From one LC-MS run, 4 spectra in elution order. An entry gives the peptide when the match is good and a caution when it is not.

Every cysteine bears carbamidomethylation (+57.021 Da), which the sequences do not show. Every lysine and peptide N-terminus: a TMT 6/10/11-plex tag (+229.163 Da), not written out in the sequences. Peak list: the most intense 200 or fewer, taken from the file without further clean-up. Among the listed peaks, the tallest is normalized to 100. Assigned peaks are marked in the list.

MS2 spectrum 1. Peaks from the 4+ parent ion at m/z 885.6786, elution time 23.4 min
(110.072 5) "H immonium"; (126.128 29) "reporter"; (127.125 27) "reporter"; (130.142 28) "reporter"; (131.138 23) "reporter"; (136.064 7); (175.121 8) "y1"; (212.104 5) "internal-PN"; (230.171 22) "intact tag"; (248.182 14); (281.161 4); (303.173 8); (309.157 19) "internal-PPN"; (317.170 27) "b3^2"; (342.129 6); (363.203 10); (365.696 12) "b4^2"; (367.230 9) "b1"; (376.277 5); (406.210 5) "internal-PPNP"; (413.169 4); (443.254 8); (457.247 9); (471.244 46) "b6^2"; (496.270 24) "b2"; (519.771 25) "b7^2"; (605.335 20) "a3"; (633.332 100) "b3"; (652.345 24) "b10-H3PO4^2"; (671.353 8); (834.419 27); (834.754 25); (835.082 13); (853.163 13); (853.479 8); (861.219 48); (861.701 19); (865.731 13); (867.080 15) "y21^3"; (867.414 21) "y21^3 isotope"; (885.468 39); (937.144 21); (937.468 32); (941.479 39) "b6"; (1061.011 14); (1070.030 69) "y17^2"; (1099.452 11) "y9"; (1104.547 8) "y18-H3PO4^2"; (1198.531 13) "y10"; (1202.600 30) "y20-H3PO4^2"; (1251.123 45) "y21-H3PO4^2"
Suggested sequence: HEHPPNPPVS[+79.9663]PGKTVNDVNSNNNMSYR 90%
Intensity explained: 67%

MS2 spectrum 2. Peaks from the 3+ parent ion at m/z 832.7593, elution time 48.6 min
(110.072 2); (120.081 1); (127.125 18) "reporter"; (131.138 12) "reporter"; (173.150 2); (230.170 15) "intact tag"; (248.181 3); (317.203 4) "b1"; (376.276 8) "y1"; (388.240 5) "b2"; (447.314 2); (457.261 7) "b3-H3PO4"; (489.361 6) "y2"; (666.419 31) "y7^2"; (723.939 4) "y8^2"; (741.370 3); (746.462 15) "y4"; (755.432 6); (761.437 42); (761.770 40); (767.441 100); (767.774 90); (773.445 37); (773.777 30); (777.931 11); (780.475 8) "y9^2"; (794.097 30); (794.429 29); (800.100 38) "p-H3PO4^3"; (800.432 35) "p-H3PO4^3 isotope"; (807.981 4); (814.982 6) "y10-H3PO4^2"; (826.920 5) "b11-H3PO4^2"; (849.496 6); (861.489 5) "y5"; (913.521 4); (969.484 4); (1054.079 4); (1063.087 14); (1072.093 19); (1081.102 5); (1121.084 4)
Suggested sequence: SAS[+79.9663]QSS[+79.9663]LDKLDQELK 60%; or SAS[+79.9663]QS[+79.9663]SLDKLDQELK 20%; or SASQS[+79.9663]S[+79.9663]LDKLDQELK 15%
Localization is not certain.

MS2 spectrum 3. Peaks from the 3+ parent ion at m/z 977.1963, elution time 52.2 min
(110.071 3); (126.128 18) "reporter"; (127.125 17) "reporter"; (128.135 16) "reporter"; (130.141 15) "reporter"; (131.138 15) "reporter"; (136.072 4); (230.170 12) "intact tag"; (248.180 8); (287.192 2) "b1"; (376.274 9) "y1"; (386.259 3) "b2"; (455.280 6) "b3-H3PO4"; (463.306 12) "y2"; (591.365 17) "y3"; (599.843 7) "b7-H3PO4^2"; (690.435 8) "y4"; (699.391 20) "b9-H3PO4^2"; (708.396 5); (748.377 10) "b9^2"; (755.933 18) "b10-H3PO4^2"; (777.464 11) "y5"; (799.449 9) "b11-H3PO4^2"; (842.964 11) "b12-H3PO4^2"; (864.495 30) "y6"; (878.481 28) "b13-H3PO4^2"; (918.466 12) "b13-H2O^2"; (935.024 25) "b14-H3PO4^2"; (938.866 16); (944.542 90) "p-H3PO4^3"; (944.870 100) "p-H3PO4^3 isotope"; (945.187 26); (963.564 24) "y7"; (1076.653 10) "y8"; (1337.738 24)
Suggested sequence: GVS[+79.9663]QEKEAQISSAIVSSVQSK 99%
Intensity explained: 87%

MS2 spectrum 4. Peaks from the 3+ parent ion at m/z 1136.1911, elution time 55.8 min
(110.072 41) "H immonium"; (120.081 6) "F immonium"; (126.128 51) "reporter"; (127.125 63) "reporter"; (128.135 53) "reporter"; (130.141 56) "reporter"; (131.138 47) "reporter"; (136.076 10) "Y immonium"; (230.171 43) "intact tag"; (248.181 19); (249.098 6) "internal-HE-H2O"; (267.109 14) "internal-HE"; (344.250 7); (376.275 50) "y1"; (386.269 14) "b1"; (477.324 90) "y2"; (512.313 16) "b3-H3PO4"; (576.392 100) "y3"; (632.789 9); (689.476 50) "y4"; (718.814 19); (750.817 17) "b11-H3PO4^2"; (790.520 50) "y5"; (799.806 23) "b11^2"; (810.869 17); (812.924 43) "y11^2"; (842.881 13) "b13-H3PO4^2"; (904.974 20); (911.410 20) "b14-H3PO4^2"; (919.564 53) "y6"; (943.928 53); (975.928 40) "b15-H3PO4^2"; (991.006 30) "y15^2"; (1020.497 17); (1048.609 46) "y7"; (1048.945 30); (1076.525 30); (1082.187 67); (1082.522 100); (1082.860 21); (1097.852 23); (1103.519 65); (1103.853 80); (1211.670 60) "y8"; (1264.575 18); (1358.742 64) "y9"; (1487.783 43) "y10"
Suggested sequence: RGS[+79.9663]M[+15.9949]FYDEDGDLAHEFYEETIVTK 99%
Intensity explained: 67%

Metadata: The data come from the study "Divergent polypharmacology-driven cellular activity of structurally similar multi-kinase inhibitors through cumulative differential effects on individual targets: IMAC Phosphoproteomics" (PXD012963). Species sampled: Homo sapiens. Conditions of this sample: strain: NCI-H1155; material: cells; health: lung cancer cell line; dose: 1 µM; time: 3 h; extract: IMAC phosphopeptide enrichment; tmt channels: DMSO vehicle, foretinib, cabozantinib (duplicates each). enzyme=trypsin. Note that the instrument was Q Exactive.